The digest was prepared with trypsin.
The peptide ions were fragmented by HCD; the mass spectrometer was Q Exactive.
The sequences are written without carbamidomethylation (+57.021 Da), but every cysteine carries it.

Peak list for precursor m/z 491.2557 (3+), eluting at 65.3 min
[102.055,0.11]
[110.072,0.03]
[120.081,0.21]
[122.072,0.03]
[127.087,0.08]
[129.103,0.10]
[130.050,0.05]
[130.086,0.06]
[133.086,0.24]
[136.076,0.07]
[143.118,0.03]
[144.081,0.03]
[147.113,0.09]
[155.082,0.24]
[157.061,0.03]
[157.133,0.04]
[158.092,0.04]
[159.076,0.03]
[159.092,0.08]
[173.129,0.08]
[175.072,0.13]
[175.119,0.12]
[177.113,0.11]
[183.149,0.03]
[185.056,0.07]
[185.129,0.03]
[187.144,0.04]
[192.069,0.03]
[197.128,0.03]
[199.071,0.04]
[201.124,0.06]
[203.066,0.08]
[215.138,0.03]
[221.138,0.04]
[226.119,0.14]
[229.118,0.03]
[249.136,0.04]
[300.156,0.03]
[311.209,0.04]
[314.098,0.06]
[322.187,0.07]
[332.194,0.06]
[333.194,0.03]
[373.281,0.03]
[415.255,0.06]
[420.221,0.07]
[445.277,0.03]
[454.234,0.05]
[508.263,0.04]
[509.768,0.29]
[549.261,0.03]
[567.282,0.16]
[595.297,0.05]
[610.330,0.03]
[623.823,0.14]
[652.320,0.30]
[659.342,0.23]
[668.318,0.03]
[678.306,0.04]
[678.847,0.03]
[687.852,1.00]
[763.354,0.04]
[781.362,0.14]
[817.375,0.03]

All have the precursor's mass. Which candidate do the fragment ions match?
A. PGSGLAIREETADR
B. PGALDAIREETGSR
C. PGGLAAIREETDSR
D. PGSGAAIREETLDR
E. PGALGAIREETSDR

Final answer: B, PGALDAIREETGSR. In terms of matched b and y ions, the counts are 4 for A, 12 for B, 4 for C, 5 for D and 7 for E.

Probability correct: 99%
Fragment assignments: y1 (175.119), y4 (420.221), y5 (549.261), y6 (678.306), y9 2+ (509.768), y10 2+ (567.282), y11 2+ (623.823), y12 2+ (659.342), y13 2+ (687.852), b2 (155.082), b3 (226.119), b5 (454.234), y1-NH3 (158.092), y7-NH3 (817.375), y13-H2O 2+ (678.847), a2 (127.087), AL-CO internal (157.133), TG internal (159.076), AL internal (185.129), LD-CO internal (201.124), LD internal (229.118), ALD internal (300.156), imm E (102.055)